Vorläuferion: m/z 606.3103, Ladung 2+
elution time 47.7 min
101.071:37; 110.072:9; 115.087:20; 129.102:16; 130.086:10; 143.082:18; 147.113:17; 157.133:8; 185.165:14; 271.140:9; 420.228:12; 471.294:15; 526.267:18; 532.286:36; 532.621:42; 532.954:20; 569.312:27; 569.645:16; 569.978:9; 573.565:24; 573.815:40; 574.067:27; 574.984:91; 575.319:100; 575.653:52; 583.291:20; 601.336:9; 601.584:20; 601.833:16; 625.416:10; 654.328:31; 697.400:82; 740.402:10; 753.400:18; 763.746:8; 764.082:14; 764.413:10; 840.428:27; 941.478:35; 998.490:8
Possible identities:
1) AAQTSVAYGCIK (confident)
Calculated monoisotopic mass: 1210.6016 Da
Cleavages seen: 8 of 11
From protein: Arginine--tRNA ligase, cytoplasmic (Rars1, Q9D0I9)
Residues: 493-504
Taxon: Mus musculus
Identified fragments: 101.07 is immonium Q; 115.09 is a2; 129.10 is y1-H2O; 130.09 is y1-NH3; 143.08 is b2; 147.11 is y1; 271.14 is b3; 420.23 is y4; 526.27 is y10-H2O^2; 583.29 is y5; 654.33 is y6; 753.40 is y7; 840.43 is y8; 941.48 is y9

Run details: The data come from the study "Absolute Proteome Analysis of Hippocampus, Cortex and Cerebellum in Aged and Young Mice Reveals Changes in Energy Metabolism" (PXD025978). organism=Mus musculus. Recorded for this sample: strain: C57BL/10J; extract: SDS lysate, MED FASP LysC and trypsin digest. Protease: trypsin. Recorded with HCD fragmentation (instrument: Q Exactive HF).